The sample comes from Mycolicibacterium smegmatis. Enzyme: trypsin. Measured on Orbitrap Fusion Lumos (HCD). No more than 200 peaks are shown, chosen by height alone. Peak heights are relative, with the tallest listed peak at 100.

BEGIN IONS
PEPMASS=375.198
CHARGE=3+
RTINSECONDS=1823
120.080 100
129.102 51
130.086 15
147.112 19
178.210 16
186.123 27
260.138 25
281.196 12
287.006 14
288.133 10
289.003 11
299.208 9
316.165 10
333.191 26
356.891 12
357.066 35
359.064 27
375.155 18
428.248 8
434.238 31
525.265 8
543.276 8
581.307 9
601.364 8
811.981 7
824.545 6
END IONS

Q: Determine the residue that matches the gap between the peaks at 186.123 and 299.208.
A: Measured gap 113.085 versus residue mass 113.084: a match to leucine or isoleucine (L/I).

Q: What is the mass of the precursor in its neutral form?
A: First m/z − 1.00728, then × 3: 1122.572 Da.

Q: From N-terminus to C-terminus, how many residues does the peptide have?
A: 9 residues in total.

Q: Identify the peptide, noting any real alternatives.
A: GKIEDFTWK, very high

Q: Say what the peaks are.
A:
120.080  F immonium
129.102  y1-H2O
434.238  y3
186.123  b2
333.191  y2
260.138  int(TW-CO)
147.112  y1
130.086  y1-NH3
281.196  b3-H2O
316.165  y2-NH3
288.133  int(TW)
299.208  b3
581.307  y4
543.276  b5
428.248  b4
525.265  b5-H2O

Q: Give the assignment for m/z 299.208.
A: The ion observed at m/z 299.208 is b3. It represents the first 3 residues (GKI), charge 1+.

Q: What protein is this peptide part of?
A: Iron-sulfur-binding reductase (MSMEI_0673, I7FE09), residues 285 to 293.

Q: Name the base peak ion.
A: Peak at m/z 120.080, assigned F immonium: the immonium ion of phenylalanine.

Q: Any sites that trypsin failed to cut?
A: 1 found, after K2.